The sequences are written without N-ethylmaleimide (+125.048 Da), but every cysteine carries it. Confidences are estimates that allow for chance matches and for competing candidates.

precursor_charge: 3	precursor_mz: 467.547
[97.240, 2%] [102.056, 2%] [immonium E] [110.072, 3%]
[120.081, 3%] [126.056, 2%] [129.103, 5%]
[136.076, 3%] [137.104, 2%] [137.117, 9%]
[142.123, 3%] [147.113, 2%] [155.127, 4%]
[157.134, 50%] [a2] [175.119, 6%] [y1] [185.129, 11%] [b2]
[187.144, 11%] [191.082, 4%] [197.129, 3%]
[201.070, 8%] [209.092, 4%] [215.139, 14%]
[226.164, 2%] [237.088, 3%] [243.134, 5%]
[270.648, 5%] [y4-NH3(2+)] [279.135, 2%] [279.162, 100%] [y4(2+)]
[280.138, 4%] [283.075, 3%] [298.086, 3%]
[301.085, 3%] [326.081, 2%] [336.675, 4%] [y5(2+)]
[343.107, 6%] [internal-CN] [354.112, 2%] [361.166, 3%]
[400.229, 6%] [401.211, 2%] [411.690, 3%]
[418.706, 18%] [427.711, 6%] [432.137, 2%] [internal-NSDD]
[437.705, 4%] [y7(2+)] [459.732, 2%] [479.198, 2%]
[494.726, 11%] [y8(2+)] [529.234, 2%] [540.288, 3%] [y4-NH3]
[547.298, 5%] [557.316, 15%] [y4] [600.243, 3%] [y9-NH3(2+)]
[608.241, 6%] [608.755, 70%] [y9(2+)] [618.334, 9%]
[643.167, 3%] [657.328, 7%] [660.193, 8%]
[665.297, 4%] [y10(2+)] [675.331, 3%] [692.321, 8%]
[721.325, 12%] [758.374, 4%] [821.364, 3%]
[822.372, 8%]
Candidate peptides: {"AICNSDDPRER": "very high"}
Calculated monoisotopic mass: 1399.6150 Da
Intensity explained: 56%
Bonds covered: 7 of 10
Protein match: non-specific serine/threonine protein kinase (Pak3, A0A0B4KGS4)
Position in protein: 282-292
Protein's organism: Drosophila melanogaster

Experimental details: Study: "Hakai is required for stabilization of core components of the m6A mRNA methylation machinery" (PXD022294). Origin (species): Drosophila melanogaster. Conditions of this sample: strain: S2R+; material: cells; silac mix: Hakai knockdown (heavy) vs lacZ control knockdown (light), forward. Proteolysis was carried out with trypsin. Instrument: Q Exactive Plus (fragmentation by HCD).